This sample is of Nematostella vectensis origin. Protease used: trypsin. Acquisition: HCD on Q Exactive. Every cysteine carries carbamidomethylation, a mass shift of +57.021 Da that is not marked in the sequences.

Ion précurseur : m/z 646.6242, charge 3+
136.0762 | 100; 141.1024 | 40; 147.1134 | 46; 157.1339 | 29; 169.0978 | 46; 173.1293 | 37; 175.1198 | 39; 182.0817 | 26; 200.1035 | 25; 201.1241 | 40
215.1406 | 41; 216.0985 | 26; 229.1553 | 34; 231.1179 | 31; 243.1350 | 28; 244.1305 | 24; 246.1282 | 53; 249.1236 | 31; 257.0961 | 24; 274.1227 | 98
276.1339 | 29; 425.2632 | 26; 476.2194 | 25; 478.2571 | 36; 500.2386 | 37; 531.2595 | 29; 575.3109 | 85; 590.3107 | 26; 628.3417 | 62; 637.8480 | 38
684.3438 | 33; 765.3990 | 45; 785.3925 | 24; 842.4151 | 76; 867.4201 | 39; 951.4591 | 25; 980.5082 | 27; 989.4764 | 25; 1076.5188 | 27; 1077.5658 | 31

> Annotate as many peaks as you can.
| m/z | ion |
|---|---|
| 274.1227 | b2 |
| 842.4151 | y8 |
| 246.1282 | a2 |
| 175.1198 | y1 |
| 684.3438 | y6 |
| 1076.5188 | y10 |
| 216.0985 | int. GTG |
| 425.2632 | y3 |
| 989.4764 | y9 |
| 785.3925 | y7 |

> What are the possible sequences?
LCLCGEESFGTGSDHIR - almost certain